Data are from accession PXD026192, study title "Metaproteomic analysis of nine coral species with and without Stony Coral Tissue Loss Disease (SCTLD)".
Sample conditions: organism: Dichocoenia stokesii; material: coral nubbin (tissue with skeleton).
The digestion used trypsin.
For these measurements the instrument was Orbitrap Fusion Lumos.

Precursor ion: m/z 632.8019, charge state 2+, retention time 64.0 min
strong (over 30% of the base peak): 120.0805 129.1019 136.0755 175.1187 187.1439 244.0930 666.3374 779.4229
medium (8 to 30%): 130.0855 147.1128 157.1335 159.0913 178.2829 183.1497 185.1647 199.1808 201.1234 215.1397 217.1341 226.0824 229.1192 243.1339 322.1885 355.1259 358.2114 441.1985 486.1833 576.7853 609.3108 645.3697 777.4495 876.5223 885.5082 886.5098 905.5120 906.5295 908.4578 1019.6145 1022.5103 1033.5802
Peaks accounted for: 120.0805: F immonium; 159.0913: W immonium; 175.1187: y1; 215.1397: internal EL-CO; 226.0824: internal EN-H2O; 243.1339: internal EL; 244.0930: internal EN; 322.1885: y2; 486.1833: b4; 609.3108: y4; 666.3374: y5; 779.4229: y6; 908.4578: y7; 1022.5103: y8
First choice: [+42.0106]-AENELGTWFR, very high
Calculated mass: 1263.5884 Da; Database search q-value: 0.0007